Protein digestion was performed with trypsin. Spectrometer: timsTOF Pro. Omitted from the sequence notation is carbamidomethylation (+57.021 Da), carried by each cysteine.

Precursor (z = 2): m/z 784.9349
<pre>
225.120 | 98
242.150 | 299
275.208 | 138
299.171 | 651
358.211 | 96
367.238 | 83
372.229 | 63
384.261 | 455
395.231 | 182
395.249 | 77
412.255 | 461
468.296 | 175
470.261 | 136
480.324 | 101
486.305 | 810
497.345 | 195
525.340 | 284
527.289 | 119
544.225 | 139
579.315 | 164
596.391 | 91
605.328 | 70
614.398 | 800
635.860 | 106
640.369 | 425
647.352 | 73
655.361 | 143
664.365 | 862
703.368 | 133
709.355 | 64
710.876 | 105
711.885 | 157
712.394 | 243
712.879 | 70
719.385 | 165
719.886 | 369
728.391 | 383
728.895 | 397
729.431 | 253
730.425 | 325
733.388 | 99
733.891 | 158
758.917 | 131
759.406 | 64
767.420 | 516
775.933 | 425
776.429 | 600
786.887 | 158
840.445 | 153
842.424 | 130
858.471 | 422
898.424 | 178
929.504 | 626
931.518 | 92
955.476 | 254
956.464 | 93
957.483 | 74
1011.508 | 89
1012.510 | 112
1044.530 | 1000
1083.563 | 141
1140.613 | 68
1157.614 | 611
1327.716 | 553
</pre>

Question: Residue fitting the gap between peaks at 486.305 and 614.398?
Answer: Measured gap 128.093 versus residue mass 128.095: a match to lysine (K).

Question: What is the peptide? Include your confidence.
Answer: LQGLLDAEDKPNKK
How sure: 0.99

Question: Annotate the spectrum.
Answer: 1044.530 -> y9, 664.365 -> y12++, 486.305 -> y4, 614.398 -> y5, 299.171 -> b3, 929.504 -> y8, 1157.614 -> y10, 776.429 -> precursor-NH3++, 1327.716 -> y12, 412.255 -> b4, 384.261 -> a4, 640.369 -> b6, 775.933 -> precursor-H2O++, 858.471 -> y7, 728.895 -> y13++ iso1, 728.391 -> y13++, 719.886 -> y13-NH3++, 242.150 -> b2, 525.340 -> b5, 955.476 -> b9, 729.431 -> y6, 712.394 -> y6-NH3, 497.345 -> a5, 395.231 -> b4-NH3, 468.296 -> y4-H2O, 719.385 -> y13-H2O++, 579.315 -> y10++, 711.885 -> b13++, 840.445 -> b8, 655.361 -> y12-H2O++, 1083.563 -> b10, 275.208 -> y2, 703.368 -> b13-NH3++, 635.860 -> y11++, 225.120 -> b2-NH3, 372.229 -> y3-NH3

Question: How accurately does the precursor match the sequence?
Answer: The theoretical m/z is 784.9358, which gives an error of -1.1 ppm.

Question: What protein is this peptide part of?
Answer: VWFA domain-containing protein (EDS130_LOCUS32568, A0A815GEZ4, Adineta ricciae), residues 558 to 571 (other genes whose proteins hold it: 2).